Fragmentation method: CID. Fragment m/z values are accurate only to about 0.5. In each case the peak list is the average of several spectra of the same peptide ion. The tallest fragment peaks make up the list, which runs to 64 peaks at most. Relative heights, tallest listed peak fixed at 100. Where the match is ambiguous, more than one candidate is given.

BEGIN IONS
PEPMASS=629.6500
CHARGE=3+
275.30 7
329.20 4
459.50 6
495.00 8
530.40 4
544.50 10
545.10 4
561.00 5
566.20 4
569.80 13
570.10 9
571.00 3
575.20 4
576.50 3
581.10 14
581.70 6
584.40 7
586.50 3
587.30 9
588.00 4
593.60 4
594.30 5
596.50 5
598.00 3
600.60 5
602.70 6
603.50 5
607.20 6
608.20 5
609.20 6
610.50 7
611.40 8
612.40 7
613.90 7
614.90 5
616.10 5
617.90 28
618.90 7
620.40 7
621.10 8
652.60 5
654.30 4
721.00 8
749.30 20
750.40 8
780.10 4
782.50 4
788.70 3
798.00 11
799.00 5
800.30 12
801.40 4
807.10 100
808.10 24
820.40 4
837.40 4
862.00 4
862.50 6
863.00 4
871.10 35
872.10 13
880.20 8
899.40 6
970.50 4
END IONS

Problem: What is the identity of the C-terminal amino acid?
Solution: The residue is lysine (K).

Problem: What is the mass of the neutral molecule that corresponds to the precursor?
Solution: (m/z − 1.00728) × 3 = 1885.928 Da.

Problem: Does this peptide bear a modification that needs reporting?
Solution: Negative.

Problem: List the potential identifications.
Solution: GRDKYEPAAVSEHGDKK
How sure: 0.99

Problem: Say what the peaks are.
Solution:
275.30 → y2
329.20 → b3
544.50 → b10²⁺
569.80 → y11²⁺
581.10 → b16³⁺
584.40 → y5
588.00 → b11²⁺
620.40 → b5
721.00 → b13²⁺
749.30 → b14²⁺ or b6
780.10 → y14²⁺
798.00 → b15-H2O²⁺
807.10 → b15²⁺
871.10 → b16²⁺